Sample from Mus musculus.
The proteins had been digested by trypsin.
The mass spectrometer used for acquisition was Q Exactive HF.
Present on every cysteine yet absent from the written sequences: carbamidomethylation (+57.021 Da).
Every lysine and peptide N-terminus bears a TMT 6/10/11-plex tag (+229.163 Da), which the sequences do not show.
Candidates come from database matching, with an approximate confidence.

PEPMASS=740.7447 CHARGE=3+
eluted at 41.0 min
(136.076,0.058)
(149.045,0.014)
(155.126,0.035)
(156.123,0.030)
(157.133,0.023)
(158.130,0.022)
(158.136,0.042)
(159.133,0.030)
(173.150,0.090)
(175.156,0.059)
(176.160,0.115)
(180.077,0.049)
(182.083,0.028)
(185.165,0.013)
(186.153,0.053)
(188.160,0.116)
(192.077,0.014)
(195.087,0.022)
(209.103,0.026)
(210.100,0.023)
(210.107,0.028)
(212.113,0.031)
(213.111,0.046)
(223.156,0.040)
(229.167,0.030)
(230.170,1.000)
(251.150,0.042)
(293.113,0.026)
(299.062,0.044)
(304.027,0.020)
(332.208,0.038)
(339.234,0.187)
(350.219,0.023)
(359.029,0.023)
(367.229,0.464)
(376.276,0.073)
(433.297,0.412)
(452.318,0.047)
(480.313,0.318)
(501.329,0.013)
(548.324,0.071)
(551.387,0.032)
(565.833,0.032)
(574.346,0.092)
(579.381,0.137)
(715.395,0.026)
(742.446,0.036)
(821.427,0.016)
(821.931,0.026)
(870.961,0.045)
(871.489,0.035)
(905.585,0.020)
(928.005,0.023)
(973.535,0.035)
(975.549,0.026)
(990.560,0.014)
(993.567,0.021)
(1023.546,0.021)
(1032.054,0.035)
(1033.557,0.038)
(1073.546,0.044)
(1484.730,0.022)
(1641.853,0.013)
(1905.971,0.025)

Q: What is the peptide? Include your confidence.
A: HLVYESDQNKDGK
Match confidence: high
Other contenders: none

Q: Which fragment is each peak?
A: imm Y (136.076); tag ion (230.170); YE internal (293.113); a1 (339.234); b1 (367.229); y1 (376.276); y2 (433.297); a2 (452.318); b2 (480.313); y3 (548.324); a3 (551.387); y6-NH3^2+ (565.833); y6^2+ (574.346); b3 (579.381); DQNK internal (715.395); b4 (742.446); y10^2+ (821.427); y10^2+ isotope (821.931); y11^2+ (870.961); b5 (871.489); y4 (905.585); b7 (1073.546); y10 (1641.853)

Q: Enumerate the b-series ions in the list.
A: b1, b2, b3, b4, b5 and b7.

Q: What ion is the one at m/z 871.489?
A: The ion observed at m/z 871.489 is b5. It represents the first 5 residues (HLVYE), charge 1+.